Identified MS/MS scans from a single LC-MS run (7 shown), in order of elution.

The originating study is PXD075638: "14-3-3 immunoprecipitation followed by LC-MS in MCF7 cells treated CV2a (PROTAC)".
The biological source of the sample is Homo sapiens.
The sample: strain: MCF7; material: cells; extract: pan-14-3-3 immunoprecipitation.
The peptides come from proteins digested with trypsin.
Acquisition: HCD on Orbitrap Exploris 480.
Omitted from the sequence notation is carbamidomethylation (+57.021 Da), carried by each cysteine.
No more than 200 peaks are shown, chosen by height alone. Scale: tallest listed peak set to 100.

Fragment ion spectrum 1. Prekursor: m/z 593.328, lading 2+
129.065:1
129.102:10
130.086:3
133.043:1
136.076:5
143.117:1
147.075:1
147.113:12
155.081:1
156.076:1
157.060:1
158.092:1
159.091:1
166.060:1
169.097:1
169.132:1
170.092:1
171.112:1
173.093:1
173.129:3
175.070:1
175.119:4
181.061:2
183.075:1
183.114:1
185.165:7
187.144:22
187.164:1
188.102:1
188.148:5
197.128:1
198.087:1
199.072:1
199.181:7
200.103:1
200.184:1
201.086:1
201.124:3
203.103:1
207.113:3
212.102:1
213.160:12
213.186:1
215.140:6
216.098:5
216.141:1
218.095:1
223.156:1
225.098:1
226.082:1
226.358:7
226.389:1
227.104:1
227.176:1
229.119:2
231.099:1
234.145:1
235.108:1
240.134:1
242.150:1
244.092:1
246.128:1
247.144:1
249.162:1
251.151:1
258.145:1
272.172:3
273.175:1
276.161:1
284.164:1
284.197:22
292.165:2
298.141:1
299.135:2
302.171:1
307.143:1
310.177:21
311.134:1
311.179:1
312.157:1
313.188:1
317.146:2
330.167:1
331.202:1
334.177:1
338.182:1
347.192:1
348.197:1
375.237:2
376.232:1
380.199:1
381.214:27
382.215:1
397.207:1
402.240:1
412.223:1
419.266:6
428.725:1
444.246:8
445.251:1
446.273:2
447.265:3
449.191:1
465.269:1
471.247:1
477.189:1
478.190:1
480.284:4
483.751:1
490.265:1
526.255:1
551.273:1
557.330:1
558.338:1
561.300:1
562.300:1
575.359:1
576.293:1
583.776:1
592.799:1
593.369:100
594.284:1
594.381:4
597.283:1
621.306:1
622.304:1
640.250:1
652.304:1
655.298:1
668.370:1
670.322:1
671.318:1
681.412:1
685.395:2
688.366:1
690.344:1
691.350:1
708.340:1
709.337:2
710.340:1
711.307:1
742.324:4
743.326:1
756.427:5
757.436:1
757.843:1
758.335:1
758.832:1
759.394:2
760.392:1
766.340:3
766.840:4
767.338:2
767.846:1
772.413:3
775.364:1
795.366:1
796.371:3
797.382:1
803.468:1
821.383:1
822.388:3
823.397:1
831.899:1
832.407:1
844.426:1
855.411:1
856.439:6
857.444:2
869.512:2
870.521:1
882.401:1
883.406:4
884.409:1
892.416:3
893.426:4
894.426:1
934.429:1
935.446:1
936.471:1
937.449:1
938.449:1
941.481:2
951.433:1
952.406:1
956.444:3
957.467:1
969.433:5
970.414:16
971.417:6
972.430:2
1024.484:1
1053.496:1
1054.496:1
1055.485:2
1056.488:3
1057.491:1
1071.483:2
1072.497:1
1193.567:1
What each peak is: 147.11 [y1] | 347.19 [y3] | 444.25 [y4] | 557.33 [y5] | 685.40 [y6] | 756.43 [y7] | 869.51 [y8] | 216.10 [b2] | 317.15 [b3] | 129.10 [y1-H2O] | 130.09 [y1-NH3] | 258.15 [y2-H2O] | 330.17 [y3-NH3] | 198.09 [b2-H2O] | 199.07 [b2-NH3] | 299.14 [b3-H2O] | 412.22 [b4-H2O] | 188.10 [a2] | 445.25 [y4 isotope] | 757.44 [y7 isotope] | 870.52 [y8 isotope]
Likeliest peptide: SQTLAQLPAEK, very likely
Share of listed intensity explained: 12%
Taxon: Homo sapiens

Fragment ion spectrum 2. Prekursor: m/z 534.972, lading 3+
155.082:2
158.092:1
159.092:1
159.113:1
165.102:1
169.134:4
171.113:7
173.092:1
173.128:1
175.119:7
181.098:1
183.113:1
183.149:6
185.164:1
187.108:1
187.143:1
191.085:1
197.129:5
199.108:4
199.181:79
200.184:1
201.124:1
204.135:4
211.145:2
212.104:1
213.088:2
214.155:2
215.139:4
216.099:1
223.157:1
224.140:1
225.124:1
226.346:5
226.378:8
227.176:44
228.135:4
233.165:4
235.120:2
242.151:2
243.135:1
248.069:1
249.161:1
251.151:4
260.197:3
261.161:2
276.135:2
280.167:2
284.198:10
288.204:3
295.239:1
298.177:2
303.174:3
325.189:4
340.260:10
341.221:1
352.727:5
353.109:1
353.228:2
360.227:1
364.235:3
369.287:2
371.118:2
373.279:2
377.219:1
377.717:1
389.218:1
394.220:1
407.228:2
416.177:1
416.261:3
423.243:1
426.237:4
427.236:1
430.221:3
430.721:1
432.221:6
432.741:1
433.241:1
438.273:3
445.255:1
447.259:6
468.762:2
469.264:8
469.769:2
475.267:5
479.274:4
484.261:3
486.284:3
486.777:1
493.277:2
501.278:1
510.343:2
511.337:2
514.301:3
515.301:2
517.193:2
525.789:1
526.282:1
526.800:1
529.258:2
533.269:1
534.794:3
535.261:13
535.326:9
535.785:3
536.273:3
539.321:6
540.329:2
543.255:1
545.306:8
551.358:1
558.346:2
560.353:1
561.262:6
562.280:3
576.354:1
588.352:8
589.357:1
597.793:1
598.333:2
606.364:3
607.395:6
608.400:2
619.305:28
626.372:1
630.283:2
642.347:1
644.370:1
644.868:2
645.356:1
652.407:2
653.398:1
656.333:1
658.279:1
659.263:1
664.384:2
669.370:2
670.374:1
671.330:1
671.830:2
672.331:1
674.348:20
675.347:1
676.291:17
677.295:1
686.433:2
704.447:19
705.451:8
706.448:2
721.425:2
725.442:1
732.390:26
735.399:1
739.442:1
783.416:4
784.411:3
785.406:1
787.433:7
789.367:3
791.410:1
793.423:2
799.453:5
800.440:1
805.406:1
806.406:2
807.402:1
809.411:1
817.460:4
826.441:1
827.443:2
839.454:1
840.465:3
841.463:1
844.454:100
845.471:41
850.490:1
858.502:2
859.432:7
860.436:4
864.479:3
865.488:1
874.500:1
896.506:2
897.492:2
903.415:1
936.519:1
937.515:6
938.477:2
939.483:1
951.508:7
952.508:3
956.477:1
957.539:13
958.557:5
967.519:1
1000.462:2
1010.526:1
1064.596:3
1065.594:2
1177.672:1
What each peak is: 260.20 [y2] | 373.28 [y3] | 187.14 [y3²⁺] | 510.34 [y4] | 607.40 [y5] | 704.45 [y6] | 352.73 [y6²⁺] | 864.48 [y7] | 432.74 [y7²⁺] | 951.51 [y8] | 1064.60 [y9] | 1177.67 [y10] | 199.11 [b2] | 298.18 [b3] | 426.24 [b4] | 539.32 [b5] | 652.41 [b6] | 739.44 [b7] | 644.37 [y11-H2O²⁺] | 181.10 [b2-H2O] | 280.17 [b3-H2O] | 721.43 [b7-H2O] | 171.11 [a2] | 353.23 [y6²⁺ isotope] | 433.24 [y7²⁺ isotope] | 540.33 [b5 isotope] | 608.40 [y5 isotope] | 644.87 [y11-H2O²⁺ isotope] | 705.45 [y6 isotope] | 706.45 [y6 2nd isotope] | 865.49 [y7 isotope] | 952.51 [y8 isotope] | 1065.59 [y9 isotope]
Likeliest peptide: TPVQLLSCPPHLLK, very likely
Share of listed intensity explained: 13%
Taxon: Homo sapiens
Probably mixed in: LLGLEEQLR (2+), giving 175.12 [y1] | 227.18 [b2] | 284.20 [b3] | 288.20 [y2] | 416.26 [y3] | 545.31 [y4] | 674.35 [y5] | 787.43 [y6] | 844.45 [y7] | 896.51 [b8] | 957.54 [y8]

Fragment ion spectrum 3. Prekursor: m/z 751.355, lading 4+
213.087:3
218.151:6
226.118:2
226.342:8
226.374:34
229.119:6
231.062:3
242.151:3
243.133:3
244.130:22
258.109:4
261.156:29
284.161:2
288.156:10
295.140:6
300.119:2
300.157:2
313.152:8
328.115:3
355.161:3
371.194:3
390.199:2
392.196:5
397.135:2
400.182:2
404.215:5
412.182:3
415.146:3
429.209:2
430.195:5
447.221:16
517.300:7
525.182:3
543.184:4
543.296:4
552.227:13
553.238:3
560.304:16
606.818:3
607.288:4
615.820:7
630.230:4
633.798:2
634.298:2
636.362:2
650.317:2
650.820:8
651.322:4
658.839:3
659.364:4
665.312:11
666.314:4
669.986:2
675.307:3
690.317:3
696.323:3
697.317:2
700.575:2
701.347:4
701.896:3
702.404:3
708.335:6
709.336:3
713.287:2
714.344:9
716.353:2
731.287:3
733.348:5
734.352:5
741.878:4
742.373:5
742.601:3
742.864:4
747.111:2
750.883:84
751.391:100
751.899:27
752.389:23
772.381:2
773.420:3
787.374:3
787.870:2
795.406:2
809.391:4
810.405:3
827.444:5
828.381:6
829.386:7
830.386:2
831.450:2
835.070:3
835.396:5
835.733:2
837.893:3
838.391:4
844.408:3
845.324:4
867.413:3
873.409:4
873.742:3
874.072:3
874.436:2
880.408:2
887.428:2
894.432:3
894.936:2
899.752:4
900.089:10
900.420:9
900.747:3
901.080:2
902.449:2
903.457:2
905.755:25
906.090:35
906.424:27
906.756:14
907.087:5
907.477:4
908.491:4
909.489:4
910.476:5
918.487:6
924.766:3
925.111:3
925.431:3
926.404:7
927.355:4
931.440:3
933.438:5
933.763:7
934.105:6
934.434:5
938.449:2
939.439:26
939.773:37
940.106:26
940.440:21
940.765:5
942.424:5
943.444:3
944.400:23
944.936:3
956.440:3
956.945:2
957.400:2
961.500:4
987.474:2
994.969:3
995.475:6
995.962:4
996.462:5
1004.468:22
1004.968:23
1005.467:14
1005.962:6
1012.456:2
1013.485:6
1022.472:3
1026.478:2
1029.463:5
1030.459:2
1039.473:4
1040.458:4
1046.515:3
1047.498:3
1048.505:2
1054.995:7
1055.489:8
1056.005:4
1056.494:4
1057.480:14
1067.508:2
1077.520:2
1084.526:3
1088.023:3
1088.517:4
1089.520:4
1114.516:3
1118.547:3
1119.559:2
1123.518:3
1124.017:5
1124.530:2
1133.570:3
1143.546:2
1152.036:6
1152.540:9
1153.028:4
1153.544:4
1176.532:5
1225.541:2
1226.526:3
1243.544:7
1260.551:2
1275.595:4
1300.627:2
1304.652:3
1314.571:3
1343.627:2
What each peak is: 261.16 [y3] | 392.20 [y4] | 552.23 [y5] | 665.31 [y6] | 828.38 [y7] | 942.42 [y8] | 1029.46 [y9] | 1004.47 [y18²⁺] | 669.99 [y18³⁺] | 1055.00 [y19²⁺] | 1123.52 [y20²⁺] | 1152.04 [y21²⁺] | 835.07 [y23³⁺] | 873.41 [y24³⁺] | 905.76 [y25³⁺] | 939.44 [y26³⁺] | 288.16 [b3] | 894.43 [b9] | 995.48 [b10] | 987.47 [b19²⁺] | 1088.02 [b21²⁺] | 244.13 [y3-NH3] | 995.96 [y18-NH3²⁺] | 1114.52 [y20-H2O²⁺] | 1022.47 [b20-NH3²⁺] | 747.11 [precursor-NH3⁴⁺] | 300.12 [PDS internal] | 607.29 [PDSLGH internal] | 666.31 [y6 isotope] | 873.74 [y24³⁺ isotope] | 874.07 [y24³⁺ 2nd isotope] | 906.09 [y25³⁺ isotope] | 906.42 [y25³⁺ 2nd isotope] | 906.76 [y25³⁺ 3rd isotope] | 939.77 [y26³⁺ isotope] | 940.11 [y26³⁺ 2nd isotope] | 940.44 [y26³⁺ 3rd isotope] | 996.46 [y18-NH3²⁺ isotope] | 1004.97 [y18²⁺ isotope] | 1005.47 [y18²⁺ 2nd isotope] | 1005.96 [y18²⁺ 3rd isotope] | 1030.46 [y9 isotope] | 1055.49 [y19²⁺ isotope] | 1088.52 [b21²⁺ isotope] | 1124.02 [y20²⁺ isotope] | 1152.54 [y21²⁺ isotope]
Likeliest peptide: SVTPDSLGHTPPARGEEELSNYICMGGK, near certain
Share of listed intensity explained: 36%
Taxon: Homo sapiens

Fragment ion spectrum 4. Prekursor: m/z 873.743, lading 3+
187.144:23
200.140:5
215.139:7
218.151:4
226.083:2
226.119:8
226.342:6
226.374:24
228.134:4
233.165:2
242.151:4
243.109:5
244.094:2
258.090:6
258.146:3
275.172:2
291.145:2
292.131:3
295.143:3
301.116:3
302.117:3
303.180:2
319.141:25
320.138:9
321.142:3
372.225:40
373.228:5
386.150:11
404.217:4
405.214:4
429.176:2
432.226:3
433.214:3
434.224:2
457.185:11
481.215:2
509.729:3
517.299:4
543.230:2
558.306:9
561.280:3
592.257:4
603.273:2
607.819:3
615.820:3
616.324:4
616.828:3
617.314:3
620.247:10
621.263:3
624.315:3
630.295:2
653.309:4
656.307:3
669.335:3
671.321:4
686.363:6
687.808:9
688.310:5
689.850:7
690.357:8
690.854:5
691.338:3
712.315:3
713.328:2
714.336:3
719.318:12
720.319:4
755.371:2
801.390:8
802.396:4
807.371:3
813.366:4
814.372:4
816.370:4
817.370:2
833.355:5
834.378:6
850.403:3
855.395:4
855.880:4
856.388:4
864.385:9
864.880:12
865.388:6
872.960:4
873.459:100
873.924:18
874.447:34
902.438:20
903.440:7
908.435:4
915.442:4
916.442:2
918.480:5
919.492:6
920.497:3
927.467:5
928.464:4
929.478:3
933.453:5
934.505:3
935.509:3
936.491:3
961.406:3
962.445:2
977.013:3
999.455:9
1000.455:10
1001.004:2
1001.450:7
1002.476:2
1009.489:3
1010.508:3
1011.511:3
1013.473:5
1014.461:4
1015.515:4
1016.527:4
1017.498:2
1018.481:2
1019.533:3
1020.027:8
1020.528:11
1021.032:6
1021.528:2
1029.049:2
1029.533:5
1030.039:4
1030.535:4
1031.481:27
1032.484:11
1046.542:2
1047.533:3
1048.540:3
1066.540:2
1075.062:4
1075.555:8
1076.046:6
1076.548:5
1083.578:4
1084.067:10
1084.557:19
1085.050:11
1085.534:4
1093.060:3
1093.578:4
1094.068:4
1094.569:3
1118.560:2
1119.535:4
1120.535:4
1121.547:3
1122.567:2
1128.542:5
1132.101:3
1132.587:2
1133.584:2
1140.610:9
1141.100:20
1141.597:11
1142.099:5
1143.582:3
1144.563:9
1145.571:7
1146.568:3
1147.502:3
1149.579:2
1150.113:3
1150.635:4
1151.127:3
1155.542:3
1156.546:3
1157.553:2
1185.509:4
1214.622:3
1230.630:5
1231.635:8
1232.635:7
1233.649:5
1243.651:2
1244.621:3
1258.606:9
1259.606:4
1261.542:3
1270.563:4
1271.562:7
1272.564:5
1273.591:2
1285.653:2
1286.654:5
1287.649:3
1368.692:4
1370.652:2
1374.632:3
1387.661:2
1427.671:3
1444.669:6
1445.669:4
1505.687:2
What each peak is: 275.17 [y2] | 372.23 [y3] | 558.31 [y4] | 686.36 [y5] | 801.39 [y6] | 902.44 [y7] | 1031.48 [y8] | 1144.56 [y9] | 1258.61 [y10] | 1387.66 [y11] | 1444.67 [y12] | 215.14 [b2] | 671.32 [b6] | 834.38 [b7] | 933.45 [b8] | 258.15 [y2-NH3] | 669.34 [y5-NH3] | 1013.47 [y8-H2O] | 1014.46 [y8-NH3] | 653.31 [b6-H2O] | 816.37 [b7-H2O] | 915.44 [b8-H2O] | 187.14 [a2] | 301.12 [GEN internal] | 386.15 [PCQ internal] | 429.18 [NQGE internal] | 457.19 [PCQA internal] | 620.25 [PCQAY internal] | 719.32 [PCQAYV internal] | 373.23 [y3 isotope] | 720.32 [PCQAYV internal isotope] | 802.40 [y6 isotope] | 817.37 [b7-H2O isotope] | 903.44 [y7 isotope] | 916.44 [b8-H2O isotope] | 1032.48 [y8 isotope] | 1145.57 [y9 isotope] | 1146.57 [y9 2nd isotope] | 1259.61 [y10 isotope] | 1445.67 [y12 isotope]
Likeliest peptide: TLPCQAYVNQGENLETDQWPQK, near certain
Share of listed intensity explained: 26%
Taxon: Homo sapiens

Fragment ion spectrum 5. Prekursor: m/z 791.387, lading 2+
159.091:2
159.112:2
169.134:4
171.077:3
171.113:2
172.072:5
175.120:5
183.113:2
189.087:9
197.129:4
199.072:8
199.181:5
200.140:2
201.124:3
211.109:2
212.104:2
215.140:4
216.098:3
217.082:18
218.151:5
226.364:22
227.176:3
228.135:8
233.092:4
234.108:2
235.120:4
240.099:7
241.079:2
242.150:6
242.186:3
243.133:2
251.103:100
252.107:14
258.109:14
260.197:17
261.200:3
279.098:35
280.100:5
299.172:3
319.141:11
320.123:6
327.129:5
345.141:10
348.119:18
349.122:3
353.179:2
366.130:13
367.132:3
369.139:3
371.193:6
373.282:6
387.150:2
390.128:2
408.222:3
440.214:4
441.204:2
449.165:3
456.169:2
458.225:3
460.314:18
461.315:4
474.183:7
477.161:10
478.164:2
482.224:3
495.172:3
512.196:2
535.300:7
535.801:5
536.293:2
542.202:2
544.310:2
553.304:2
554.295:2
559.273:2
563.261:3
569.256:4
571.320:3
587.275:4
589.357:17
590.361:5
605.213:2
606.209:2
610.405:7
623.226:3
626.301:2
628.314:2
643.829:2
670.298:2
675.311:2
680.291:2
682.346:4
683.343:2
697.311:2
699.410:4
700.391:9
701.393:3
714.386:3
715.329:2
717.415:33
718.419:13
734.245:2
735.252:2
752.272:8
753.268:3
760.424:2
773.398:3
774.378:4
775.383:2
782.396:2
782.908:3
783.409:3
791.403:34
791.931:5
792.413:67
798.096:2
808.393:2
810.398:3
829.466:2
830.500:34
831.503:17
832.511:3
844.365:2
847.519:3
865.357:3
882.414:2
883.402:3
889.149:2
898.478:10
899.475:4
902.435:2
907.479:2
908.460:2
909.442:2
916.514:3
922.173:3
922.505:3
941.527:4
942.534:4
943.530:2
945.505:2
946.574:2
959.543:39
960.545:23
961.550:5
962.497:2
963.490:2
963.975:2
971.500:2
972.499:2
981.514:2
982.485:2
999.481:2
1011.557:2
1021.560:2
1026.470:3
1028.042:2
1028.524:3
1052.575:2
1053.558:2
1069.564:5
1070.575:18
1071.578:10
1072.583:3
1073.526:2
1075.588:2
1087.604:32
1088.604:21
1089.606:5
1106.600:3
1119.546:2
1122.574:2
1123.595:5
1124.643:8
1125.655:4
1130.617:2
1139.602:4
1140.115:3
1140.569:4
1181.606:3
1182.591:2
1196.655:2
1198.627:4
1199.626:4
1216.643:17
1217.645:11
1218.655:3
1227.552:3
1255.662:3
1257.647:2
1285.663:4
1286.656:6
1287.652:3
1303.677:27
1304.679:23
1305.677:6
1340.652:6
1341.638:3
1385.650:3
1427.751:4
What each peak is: 260.20 [y2] | 373.28 [y3] | 460.31 [y4] | 589.36 [y5] | 717.42 [y6] | 830.50 [y7] | 959.54 [y8] | 1087.60 [y9] | 1216.64 [y10] | 1303.68 [y11] | 279.10 [b2] | 366.13 [b3] | 495.17 [b4] | 623.23 [b5] | 752.27 [b6] | 865.36 [b7] | 242.19 [y2-H2O] | 699.41 [y6-H2O] | 700.39 [y6-NH3] | 941.53 [y8-H2O] | 1070.58 [y9-NH3] | 535.30 [y9-H2O²⁺] | 1198.63 [y10-H2O] | 1199.63 [y10-NH3] | 1285.66 [y11-H2O] | 1286.66 [y11-NH3] | 643.83 [y11-NH3²⁺] | 348.12 [b3-H2O] | 477.16 [b4-H2O] | 606.21 [b5-NH3] | 735.25 [b6-NH3] | 251.10 [a2] | 183.11 [SI-H2O internal] | 189.09 [SE-CO internal] | 199.07 [SE-H2O internal] | 199.18 [II-CO internal] | 201.12 [SI internal] | 215.14 [EI-CO internal] | 217.08 [SE internal] | 227.18 [II internal] | 240.10 [EQ-H2O internal] | 242.15 [IQ internal] | 243.13 [EI internal] | 258.11 [EQ internal] | 327.13 [SEQ-H2O internal] | 345.14 [SEQ internal] | 369.14 [EQE-H2O internal] | 371.19 [QEI internal] | 387.15 [EQE internal] | 458.23 [IQES internal] | 474.18 [SEQE internal] | 252.11 [a2 isotope] | 261.20 [y2 isotope] | 280.10 [b2 isotope] | 349.12 [b3-H2O isotope] | 367.13 [b3 isotope] | 461.32 [y4 isotope] | 478.16 [b4-H2O isotope] | 535.80 [y9-H2O²⁺ isotope] | 590.36 [y5 isotope] | 701.39 [y6-NH3 isotope] | 718.42 [y6 isotope] | 831.50 [y7 isotope] | 832.51 [y7 2nd isotope] | 942.53 [y8-H2O isotope] | 943.53 [y8-H2O 2nd isotope] | 960.55 [y8 isotope] | 961.55 [y8 2nd isotope] | 1071.58 [y9-NH3 isotope] | 1072.58 [y9-NH3 2nd isotope] | 1088.60 [y9 isotope] | 1089.61 [y9 2nd isotope] | 1217.65 [y10 isotope] | 1218.66 [y10 2nd isotope] | 1287.65 [y11-NH3 isotope] | 1304.68 [y11 isotope] | 1305.68 [y11 2nd isotope]
Likeliest peptide: DYSEQEIQESIIK, near certain
Share of listed intensity explained: 63%
Taxon: Homo sapiens

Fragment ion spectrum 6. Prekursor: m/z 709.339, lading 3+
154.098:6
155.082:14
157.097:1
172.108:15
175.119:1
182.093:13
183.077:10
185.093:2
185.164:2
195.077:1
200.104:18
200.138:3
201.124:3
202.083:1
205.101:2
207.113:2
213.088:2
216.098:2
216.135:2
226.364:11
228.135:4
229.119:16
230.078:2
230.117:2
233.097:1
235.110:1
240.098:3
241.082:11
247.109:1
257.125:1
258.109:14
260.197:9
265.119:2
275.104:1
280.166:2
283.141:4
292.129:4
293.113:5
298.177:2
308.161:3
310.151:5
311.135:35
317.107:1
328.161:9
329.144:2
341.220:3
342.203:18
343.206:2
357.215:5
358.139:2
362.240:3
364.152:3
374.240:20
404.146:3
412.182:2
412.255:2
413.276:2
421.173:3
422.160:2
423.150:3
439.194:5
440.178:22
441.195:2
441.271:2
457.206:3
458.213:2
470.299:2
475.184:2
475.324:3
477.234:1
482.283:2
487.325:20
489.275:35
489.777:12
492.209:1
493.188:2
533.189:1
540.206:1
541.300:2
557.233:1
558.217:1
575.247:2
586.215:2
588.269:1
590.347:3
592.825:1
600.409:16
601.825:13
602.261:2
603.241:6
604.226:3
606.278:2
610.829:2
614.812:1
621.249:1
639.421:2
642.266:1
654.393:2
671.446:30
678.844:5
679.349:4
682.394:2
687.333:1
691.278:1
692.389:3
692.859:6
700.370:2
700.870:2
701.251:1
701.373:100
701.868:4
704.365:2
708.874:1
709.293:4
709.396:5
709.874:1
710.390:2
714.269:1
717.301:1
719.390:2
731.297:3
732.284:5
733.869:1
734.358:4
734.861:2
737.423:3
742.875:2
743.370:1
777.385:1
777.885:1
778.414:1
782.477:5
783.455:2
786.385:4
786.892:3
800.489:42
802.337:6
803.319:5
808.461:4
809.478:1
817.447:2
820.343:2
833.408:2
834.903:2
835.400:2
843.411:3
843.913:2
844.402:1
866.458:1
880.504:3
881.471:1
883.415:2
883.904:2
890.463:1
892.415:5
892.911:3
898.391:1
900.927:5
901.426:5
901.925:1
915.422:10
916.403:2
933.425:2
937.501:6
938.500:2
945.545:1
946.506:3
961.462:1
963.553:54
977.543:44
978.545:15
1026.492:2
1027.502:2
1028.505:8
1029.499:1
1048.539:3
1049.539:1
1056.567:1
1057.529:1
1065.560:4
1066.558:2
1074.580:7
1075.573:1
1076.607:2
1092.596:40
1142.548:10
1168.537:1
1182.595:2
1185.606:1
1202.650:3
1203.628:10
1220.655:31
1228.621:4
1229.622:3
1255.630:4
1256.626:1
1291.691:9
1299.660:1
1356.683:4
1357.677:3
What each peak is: 362.24 [y3] | 475.32 [y4] | 590.35 [y5] | 737.42 [y6] | 808.46 [y7] | 937.50 [y8] | 1065.56 [y9] | 1228.62 [y10] | 614.81 [y10²⁺] | 1299.66 [y11] | 1356.68 [y12] | 678.84 [y12²⁺] | 742.88 [y13²⁺] | 786.39 [y14²⁺] | 843.41 [y15²⁺] | 900.93 [y16²⁺] | 213.09 [b2] | 441.20 [b4] | 898.39 [b9] | 1048.54 [y9-NH3] | 733.87 [y13-H2O²⁺] | 734.36 [y13-NH3²⁺] | 777.39 [y14-H2O²⁺] | 834.90 [y15-NH3²⁺] | 892.42 [y16-NH3²⁺] | 195.08 [b2-H2O] | 308.16 [b3-H2O] | 185.09 [a2] | 298.18 [a3] | 679.35 [y12²⁺ isotope] | 734.86 [y13-NH3²⁺ isotope] | 743.37 [y13²⁺ isotope] | 777.89 [y14-H2O²⁺ isotope] | 786.89 [y14²⁺ isotope] | 835.40 [y15-NH3²⁺ isotope] | 843.91 [y15²⁺ isotope] | 892.91 [y16-NH3²⁺ isotope] | 901.43 [y16²⁺ isotope] | 901.93 [y16²⁺ 2nd isotope] | 938.50 [y8 isotope] | 1049.54 [y9-NH3 isotope] | 1066.56 [y9 isotope] | 1229.62 [y10 isotope] | 1357.68 [y12 isotope]
Likeliest peptide: [-17.0265]-QTIDNSQGAYQEAFDISKK, very likely
Share of listed intensity explained: 11%
Taxon: Homo sapiens
Probably mixed in: AYGVCFVDTSLGK (2+), giving 235.11 [b2] | 292.13 [b3] | 719.39 [y7] | 866.46 [y8] | 1026.49 [y9]

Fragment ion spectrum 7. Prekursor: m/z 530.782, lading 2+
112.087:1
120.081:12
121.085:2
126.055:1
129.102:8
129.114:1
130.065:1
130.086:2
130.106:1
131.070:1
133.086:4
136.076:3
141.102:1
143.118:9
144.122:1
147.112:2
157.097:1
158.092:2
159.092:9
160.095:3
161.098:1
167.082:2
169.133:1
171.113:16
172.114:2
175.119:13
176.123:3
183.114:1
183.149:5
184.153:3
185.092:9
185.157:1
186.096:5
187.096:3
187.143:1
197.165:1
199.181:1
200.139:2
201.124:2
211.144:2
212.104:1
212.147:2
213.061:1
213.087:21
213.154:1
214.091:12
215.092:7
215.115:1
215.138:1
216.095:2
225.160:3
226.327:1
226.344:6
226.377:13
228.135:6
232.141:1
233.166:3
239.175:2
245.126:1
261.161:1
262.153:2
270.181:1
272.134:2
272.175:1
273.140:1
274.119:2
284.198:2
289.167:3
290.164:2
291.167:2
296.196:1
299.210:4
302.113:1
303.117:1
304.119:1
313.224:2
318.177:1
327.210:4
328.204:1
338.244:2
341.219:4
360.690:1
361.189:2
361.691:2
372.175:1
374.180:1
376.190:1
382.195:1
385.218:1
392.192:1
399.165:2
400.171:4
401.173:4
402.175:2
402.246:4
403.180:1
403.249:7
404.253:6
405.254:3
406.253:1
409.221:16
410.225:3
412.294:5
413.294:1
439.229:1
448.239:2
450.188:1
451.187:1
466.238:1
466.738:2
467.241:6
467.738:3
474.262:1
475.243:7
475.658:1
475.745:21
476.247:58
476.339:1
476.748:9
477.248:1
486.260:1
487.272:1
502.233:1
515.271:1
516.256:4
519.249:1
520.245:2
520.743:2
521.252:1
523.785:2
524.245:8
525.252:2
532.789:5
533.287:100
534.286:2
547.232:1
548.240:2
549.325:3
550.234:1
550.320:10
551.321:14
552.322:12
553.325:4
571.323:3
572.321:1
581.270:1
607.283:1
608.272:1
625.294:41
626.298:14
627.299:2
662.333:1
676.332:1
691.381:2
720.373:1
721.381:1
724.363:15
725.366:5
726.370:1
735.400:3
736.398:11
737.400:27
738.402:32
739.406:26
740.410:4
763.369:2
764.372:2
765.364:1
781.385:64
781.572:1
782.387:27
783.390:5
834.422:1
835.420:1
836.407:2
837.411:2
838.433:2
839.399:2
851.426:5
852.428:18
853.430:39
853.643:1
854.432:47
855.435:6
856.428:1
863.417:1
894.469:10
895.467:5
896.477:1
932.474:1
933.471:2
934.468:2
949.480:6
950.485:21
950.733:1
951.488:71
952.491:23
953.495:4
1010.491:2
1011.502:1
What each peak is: 175.12 [y1] | 262.15 [y2] | 409.22 [y3] | 524.25 [y4] | 932.47 [y8] | 466.74 [y8²⁺] | 200.14 [b2] | 313.22 [b3] | 158.09 [y1-NH3] | 245.13 [y2-NH3] | 392.19 [y3-NH3] | 183.11 [b2-NH3] | 296.20 [b3-NH3] | 781.39 [b7-H2O] | 112.09 [R-NH3 immonium] | 120.08 [F immonium] | 129.11 [R immonium] | 121.09 [F immonium isotope] | 176.12 [y1 isotope] | 410.23 [y3 isotope] | 525.25 [y4 isotope] | 782.39 [b7-H2O isotope] | 783.39 [b7-H2O 2nd isotope]
Likeliest peptide: KAIHSDFSR, very likely
Share of listed intensity explained: 14%
Taxon: Homo sapiens